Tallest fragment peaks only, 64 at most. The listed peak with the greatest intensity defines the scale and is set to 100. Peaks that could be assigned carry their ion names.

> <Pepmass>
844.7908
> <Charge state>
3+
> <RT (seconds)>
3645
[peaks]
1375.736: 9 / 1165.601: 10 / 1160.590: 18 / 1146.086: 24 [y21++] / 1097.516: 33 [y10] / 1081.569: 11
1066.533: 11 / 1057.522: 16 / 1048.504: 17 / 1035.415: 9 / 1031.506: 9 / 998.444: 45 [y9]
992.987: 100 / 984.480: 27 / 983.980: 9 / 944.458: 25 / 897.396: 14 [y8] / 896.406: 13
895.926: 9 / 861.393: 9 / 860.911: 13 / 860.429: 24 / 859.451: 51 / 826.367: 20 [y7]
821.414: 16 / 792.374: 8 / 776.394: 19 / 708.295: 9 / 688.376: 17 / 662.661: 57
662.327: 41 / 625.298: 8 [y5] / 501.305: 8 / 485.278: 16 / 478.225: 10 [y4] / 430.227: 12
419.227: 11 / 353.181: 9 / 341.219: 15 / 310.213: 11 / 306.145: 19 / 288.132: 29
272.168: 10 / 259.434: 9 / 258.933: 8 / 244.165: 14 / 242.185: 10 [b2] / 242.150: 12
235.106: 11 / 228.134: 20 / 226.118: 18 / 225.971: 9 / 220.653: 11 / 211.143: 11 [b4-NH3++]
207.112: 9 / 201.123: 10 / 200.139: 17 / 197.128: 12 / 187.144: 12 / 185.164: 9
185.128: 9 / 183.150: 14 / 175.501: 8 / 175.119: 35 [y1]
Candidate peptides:
  KIPVLVQSKDDVIVTASNFSSER (probable)
PTMs: none; Monoisotopic mass: 2531.3595 Da; Mass error: -3.5 ppm; Intensity explained: 19%; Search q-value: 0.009; Organism: Homo sapiens; Order not fixed by the main ion series: K1-I2, P3-I13, S17-N18, S20-E22

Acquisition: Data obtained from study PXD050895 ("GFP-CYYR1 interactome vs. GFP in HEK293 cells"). The material is from Homo sapiens. Proteins were cut into peptides with trypsin. Mass spectrometer Q Exactive HF-X, fragmentation HCD.